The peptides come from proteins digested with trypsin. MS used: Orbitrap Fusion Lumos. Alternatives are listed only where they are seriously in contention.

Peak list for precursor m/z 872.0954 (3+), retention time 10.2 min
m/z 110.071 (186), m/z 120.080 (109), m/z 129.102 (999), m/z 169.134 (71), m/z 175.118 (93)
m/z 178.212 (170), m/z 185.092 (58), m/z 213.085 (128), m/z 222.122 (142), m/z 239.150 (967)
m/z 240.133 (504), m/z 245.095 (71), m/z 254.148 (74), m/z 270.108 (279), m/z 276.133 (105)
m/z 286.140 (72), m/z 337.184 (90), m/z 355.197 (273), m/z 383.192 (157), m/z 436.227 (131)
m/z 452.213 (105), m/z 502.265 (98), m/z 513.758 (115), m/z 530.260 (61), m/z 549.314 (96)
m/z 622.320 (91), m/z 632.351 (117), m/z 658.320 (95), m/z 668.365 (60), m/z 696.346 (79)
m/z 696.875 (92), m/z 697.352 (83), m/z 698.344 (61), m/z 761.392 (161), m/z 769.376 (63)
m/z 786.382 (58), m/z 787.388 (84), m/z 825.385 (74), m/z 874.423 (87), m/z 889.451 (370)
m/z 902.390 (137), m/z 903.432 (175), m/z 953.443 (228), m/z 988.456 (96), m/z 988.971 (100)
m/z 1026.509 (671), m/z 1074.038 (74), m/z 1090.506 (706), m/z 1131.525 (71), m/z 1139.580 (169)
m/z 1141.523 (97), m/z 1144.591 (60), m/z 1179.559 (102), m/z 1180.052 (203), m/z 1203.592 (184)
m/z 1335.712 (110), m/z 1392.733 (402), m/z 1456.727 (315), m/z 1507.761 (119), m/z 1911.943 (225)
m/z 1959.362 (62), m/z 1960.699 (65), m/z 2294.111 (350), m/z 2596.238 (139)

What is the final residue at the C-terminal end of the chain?
Arginine, i.e. R.

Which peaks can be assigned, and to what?
110.071 is imm H, 120.080 is b2-H2O++, 175.118 is y1, 185.092 is internal PD-CO, 213.085 is internal PD, 239.150 is b2-H2O, 240.133 is b2-NH3, 254.148 is internal GPV, 270.108 is internal PDG, 276.133 is internal FQ, 286.140 is internal DGI, 337.184 is b3-NH3, 383.192 is internal PDGI, 436.227 is y4, 452.213 is b4-NH3, 530.260 is internal PDGIF, 549.314 is y5, 622.320 is b6-NH3, 632.351 is y6-CH4SO, 658.320 is internal PDGIFQ, 696.346 is y6, 761.392 is y7-CH4SO, 769.376 is b7-NH3, 786.382 is y14++, 825.385 is y7, 889.451 is y8-CH4SO, 953.443 is y8, 988.456 is y17++, 1026.509 is y9-CH4SO, 1090.506 is y9, 1141.523 is b10-NH3, 1179.559 is y21++, 1180.052 is y21++ isotope, 1203.592 is y10, 1335.712 is y12-CH4SO, 1392.733 is y13-CH4SO, 1456.727 is y13, 1507.761 is y14-CH4SO, 2294.111 is y21-CH4SO

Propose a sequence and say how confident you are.
- QKPDGIFQEDGPVIHQEM[Oxidation]IGGFR, 99%

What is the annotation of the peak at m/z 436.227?
Identity of m/z 436.227: y4 - the last 4 residues (GGFR), charge 1+.